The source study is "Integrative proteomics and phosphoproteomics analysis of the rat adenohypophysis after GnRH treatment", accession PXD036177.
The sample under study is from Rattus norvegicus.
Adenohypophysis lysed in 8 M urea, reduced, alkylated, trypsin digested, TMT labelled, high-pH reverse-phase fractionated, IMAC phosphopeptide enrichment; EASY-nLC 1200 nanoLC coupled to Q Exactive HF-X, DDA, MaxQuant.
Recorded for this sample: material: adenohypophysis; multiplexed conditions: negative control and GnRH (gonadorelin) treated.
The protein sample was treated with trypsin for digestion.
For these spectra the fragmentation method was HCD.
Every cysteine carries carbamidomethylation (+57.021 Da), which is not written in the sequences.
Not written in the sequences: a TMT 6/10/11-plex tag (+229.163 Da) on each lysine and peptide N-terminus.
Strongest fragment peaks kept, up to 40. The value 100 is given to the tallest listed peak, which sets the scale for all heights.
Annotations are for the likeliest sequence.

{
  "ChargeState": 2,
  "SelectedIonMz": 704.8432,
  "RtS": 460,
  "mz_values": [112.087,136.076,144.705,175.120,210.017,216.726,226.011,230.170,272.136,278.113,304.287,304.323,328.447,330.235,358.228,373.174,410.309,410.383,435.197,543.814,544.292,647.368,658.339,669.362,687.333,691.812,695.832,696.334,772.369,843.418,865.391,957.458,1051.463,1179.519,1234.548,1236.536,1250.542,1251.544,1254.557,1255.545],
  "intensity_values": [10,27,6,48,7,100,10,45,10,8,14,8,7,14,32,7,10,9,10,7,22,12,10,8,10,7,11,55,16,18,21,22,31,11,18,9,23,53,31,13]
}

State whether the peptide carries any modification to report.
No, nothing to report.

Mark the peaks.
[(175.120, "y(1)"), (865.391, "y(7)"), (1051.463, "y(9)"), (358.228, "b(1)"), (544.292, "b(3)"), (658.339, "b(4)"), (772.369, "b(5)"), (843.418, "b(6)"), (957.458, "b(7)"), (1234.548, "b(9)"), (272.136, "y(2)-NH3"), (435.197, "y(3)-NH3"), (330.235, "a(1)"), (695.832, "p-H2O++"), (696.334, "p-NH3++"), (278.113, "internal NY"), (112.087, "imm. R-NH3"), (136.076, "imm. Y"), (230.170, "intact tag")]

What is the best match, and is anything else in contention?
QGENNANYNR
Estimated probability: 0.99
Not ruled out: none in contention

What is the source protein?
Sialate O-acetylesterase (Siae, P82450), residues 304 to 313.

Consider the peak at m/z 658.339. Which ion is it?
The peak at m/z 658.339 is b(4): the first 4 residues (QGEN), charge 1+.